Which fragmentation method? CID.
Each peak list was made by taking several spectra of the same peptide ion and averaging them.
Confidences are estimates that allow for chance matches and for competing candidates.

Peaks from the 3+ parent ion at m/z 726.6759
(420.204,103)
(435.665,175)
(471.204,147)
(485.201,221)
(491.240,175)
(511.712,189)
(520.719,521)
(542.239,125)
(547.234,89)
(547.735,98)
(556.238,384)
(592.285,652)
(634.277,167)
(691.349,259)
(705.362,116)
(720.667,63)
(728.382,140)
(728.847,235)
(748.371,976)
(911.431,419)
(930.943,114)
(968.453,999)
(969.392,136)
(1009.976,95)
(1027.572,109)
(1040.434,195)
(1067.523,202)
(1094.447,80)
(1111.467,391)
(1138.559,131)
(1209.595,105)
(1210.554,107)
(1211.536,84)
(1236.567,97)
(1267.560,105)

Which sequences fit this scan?
* C(cam)GTELDHGVAAVGYGVTADGTK [very high]

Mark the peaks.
[(968.45, "y10"), (748.37, "y8"), (592.29, "y6"), (520.72, "b10^2+"), (911.43, "y9"), (1111.47, "b11"), (556.24, "b11^2+"), (691.35, "y7"), (485.20, "b9^2+"), (1067.52, "y11"), (1040.43, "b10"), (511.71, "b10-18^2+"), (491.24, "y5"), (435.67, "b8^2+"), (634.28, "b13^2+"), (969.39, "b9"), (1138.56, "y12"), (1209.60, "y13"), (1267.56, "b13"), (420.20, "y4"), (547.74, "b11-18^2+ 13C"), (547.23, "b11-18^2+"), (720.67, "prec-18^3+")]

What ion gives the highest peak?
What appears at m/z 968.453 is y10, namely the last 10 residues (GYGVTADGTK), charge 1+.

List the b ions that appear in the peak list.
b8, b9, b10, b11 and b13.